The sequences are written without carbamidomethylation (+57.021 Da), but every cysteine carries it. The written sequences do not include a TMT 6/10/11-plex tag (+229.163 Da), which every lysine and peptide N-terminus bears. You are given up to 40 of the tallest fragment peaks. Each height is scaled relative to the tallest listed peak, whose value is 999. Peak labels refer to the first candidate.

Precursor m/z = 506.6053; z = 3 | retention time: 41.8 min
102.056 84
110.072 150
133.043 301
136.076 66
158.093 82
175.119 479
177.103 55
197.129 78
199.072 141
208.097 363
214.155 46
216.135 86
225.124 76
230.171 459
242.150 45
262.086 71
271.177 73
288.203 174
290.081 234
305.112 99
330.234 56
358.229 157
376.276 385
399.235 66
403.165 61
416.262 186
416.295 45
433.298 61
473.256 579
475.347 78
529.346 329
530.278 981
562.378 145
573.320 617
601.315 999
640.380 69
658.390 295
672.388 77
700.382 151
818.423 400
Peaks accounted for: 175.119: y1+ +R, 288.203: y2+ +I, 416.262: y3+ +Q, 529.346: y4+ +L, 658.390: y5+ +E, 818.423: y6+ +C, 358.229: b1+ +Q, 473.256: b2+ +D, 530.278: b3+ +G, 601.315: b4+ +A, 700.382: b5+ +V, 158.093: y1-NH3+, 271.177: y2-NH3+, 399.235: y3-NH3+, 640.380: y5-H2O+, 330.234: a1+, 573.320: a4+, 672.388: a5+, 214.155: int. LQ-CO, 242.150: int. LQ, 262.086: int. CE-CO, 290.081: int. CE, 403.165: int. CEL, 102.056: immonium E, 133.043: immonium C(cam), 230.171: whole tag
Peptide call: QDGAVCELQIR (0.99)
PTMs: only the fixed ones | Mass error: +4.6 ppm | Matched intensity: 79% | Backbone bonds with an ion: 10 of 10 | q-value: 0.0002 | From protein: Obscurin (Obscn, A2AAJ9) | Taxon: Mus musculus | Precursor neutral mass: 1516.794 Da

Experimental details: Taxonomy: Mus musculus. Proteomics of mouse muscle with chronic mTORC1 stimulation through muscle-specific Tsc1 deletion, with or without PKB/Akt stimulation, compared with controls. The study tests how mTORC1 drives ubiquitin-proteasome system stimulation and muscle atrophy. Proteins were cut into peptides with trypsin. Measured on Q Exactive HF.